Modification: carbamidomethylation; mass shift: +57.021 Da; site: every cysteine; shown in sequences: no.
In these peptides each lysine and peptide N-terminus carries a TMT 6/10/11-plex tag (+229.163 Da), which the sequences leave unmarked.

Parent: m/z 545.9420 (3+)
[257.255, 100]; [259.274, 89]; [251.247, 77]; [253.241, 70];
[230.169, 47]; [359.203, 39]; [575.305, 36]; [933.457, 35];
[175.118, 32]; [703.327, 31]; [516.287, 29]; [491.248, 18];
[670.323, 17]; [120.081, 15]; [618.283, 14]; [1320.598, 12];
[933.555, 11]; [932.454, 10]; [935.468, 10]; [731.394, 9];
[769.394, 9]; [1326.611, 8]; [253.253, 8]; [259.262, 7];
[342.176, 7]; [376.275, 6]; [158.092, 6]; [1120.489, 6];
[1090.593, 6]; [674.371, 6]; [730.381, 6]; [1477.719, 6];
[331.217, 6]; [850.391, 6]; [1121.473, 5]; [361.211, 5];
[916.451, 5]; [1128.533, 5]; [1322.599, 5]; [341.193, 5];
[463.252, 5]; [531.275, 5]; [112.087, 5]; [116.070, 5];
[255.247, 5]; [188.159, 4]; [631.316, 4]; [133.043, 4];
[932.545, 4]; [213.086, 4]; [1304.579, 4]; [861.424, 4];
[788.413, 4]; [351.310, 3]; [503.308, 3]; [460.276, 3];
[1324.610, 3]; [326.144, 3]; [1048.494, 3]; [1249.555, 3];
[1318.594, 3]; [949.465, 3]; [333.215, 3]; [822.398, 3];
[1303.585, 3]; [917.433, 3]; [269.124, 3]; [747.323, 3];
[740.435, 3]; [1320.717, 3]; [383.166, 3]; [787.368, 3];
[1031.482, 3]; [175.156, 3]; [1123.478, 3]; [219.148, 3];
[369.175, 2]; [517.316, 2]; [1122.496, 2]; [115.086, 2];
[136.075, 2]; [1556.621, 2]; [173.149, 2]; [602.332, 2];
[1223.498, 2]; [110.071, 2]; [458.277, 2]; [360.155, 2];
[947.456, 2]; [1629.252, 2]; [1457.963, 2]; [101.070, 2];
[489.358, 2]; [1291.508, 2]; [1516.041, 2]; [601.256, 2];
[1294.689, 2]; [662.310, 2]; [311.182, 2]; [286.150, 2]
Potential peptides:
  TCPDFVGRDPSR (very high, 99%)
Modified residues: only the fixed ones
Theoretical neutral mass: 1634.8038 Da
Explained intensity: 27%
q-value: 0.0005
Protein's organism: Mytilus galloprovincialis
Fragment ions:
| m/z | ion |
|---|---|
| 112.087 | immonium R-NH3 |
| 120.081 | immonium F |
| 133.043 | immonium C(cam) |
| 158.092 | y1-NH3 |
| 175.118 | y1 |
| 230.169 | cleaved tag |
| 331.217 | b1 |
| 341.193 | y3-H2O |
| 342.176 | y3-NH3 |
| 359.203 | y3 |
| 360.155 | int. PDF |
| 463.252 | a2 |
| 491.248 | b2 |
| 670.323 | y6-NH3 |
| 703.327 | b4 |
| 769.394 | y7-NH3 |
| 822.398 | a5 |
| 850.391 | b5 |
| 949.465 | b6 |
| 1031.482 | y9-NH3 |
| 1128.533 | y10-NH3 |

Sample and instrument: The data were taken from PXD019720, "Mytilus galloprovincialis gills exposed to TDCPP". The sample originates from Mytilus galloprovincialis. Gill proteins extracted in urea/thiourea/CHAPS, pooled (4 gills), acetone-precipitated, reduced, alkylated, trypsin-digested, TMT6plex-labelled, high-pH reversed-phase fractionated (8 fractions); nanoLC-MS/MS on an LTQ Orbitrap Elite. Experimental condition: run type: fraction series; material: gills; mixed conditions: control, solvent control (acetone) and TDCPP 10 µg/L at 7 and 28 days; extract: high pH reversed-phase peptide fraction; fraction: fraction 4. For digestion, trypsin was used. What were the spectra measured on? LTQ Orbitrap Elite.